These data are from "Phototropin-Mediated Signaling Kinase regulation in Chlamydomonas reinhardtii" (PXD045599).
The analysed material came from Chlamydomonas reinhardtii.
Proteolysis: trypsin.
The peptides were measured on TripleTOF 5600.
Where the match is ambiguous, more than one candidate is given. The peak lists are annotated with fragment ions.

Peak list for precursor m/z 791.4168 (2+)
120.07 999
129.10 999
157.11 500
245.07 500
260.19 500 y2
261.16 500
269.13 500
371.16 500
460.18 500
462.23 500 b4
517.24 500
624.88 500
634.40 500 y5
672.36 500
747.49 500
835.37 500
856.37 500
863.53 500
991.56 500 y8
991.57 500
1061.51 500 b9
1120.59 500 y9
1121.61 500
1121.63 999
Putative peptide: ADFKEEDLLFNLK
Confidence: 90%
Other possibilities: nothing close
Molecular formula: C73H112N16O23; Intensity explained: 22%; Bond coverage: 5 of 12; Protein's organism: Chlamydomonas reinhardtii; Measured neutral mass: 1580.819 Da